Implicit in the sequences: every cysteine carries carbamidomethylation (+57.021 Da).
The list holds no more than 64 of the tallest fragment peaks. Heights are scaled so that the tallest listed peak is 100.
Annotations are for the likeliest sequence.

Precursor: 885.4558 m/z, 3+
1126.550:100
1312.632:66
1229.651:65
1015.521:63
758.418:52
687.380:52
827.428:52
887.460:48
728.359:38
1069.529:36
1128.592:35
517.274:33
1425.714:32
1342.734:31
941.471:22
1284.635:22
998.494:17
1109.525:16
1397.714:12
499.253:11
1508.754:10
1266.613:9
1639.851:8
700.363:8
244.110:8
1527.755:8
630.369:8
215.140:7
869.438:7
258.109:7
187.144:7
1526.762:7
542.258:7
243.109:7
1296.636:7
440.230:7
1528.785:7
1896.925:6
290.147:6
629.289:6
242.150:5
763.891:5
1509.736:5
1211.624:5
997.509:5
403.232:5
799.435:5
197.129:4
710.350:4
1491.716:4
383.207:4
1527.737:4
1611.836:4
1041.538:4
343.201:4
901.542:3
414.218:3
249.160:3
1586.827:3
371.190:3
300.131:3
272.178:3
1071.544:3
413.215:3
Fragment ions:
m/z 1126.55: b10
m/z 1312.63: b11
m/z 1229.65: y11
m/z 1015.52: y9
m/z 758.42: y7
m/z 687.38: y6
m/z 827.43: b7
m/z 887.46: y8
m/z 728.36: b6
m/z 1069.53: b9
m/z 517.27: y4
m/z 1425.71: b12
m/z 1342.73: y12
m/z 941.47: b8
m/z 1284.64: a11
m/z 998.49: y9-NH3
m/z 1109.53: b10-NH3
m/z 1397.71: a12
m/z 1508.75: b13-H2O
m/z 1639.85: b14
m/z 700.36: a6
m/z 244.11: GW internal
m/z 1527.76: b13 13C
m/z 215.14: IT internal
m/z 258.11: QE internal
m/z 187.14: IT-CO internal
m/z 1526.76: b13
m/z 542.26: b4
m/z 243.11: NQ internal
m/z 290.15: y2
m/z 629.29: b5
m/z 242.15: LQ internal
m/z 763.89: b13^2
m/z 1509.74: b13-NH3
m/z 997.51: y9-H2O
m/z 403.23: y3
m/z 799.44: a7
m/z 197.13: IT-H2O internal
m/z 710.35: b6-H2O
m/z 1041.54: a9
m/z 343.20: TLQ internal
m/z 414.22: b7^2
m/z 300.13: NQG internal
m/z 413.22: b3
Candidates: {"(fo)-RVEESVVNQGWITLQEAGINLDR": "low"}
Neutral mass: 2653.346 Da

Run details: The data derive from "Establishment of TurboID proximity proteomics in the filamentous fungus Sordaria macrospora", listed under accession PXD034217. The sample derives from Sordaria macrospora. Recorded for this sample: material: mycelium; medium: Sordaria Westergaard's medium with 50 nM biotin and 40 mg/L arginine; time: 4 days growth; treatment: biotin boost 10 µM, 30 min; extract: biotin affinity purification (Strep-Tactin). The proteins had been digested by trypsin. Instrument = Q Exactive HF. Processing: isotope clusters collapsed and converted to charge 1; other peaks left as measured.